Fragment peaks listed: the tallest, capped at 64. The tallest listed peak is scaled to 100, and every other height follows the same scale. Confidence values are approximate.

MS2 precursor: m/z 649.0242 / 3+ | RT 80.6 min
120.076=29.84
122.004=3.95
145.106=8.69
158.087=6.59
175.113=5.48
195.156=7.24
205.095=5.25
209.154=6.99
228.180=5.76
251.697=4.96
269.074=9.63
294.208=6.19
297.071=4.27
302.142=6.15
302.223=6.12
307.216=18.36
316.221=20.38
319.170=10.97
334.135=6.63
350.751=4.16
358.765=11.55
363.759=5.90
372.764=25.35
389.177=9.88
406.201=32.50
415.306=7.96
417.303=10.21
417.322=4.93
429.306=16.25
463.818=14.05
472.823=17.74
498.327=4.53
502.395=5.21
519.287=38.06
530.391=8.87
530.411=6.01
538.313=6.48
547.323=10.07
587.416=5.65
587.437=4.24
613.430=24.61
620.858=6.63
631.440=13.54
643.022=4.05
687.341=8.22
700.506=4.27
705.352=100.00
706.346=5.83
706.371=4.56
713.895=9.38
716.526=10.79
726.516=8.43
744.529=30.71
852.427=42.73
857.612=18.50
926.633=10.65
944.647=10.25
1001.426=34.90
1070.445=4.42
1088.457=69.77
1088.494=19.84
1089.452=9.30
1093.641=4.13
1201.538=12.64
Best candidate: [+144.1021]-K[+144.1021]ITLISC[+45.9877]FGEISGSR [firm, 99%]
Mods: an iTRAQ 4-plex tag on the N-terminus, an iTRAQ 4-plex tag on K1 and methylthio (MMTS) blocking on C7
Theoretical neutral mass: 1944.0416 Da
Precursor mass error: +4.7 ppm
Cleavages seen: 11 of 14
Assigned peaks:
319.170 y3
406.201 y4
519.287 y5
705.352 y7
852.427 y8
1001.426 y9
1088.457 y10
1201.538 y11
417.303 b1
209.154 b1 2+
530.391 b2
631.440 b3
316.221 b3 2+
744.529 b4
372.764 b4 2+
857.612 b5
429.306 b5 2+
944.647 b6
472.823 b6 2+
1093.641 b7
547.323 b7 2+
620.858 b8 2+
713.895 b10 2+
302.142 y3-NH3
389.177 y4-NH3
687.341 y7-H2O
1070.445 y10-H2O
613.430 b3-H2O
307.216 b3-H2O 2+
726.516 b4-H2O
363.759 b4-H2O 2+
926.633 b6-H2O
463.818 b6-H2O 2+
538.313 b7-H2O 2+
502.395 a2
716.526 a4
643.022 parent-H2O 3+
297.071 C[+45.9877]F internal
1089.452 y10 iso1

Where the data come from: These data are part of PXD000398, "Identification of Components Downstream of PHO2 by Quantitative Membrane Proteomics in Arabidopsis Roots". Sampled organism(s): Arabidopsis thaliana. The protein sample was treated with trypsin for digestion. Source instrument: TripleTOF 5600.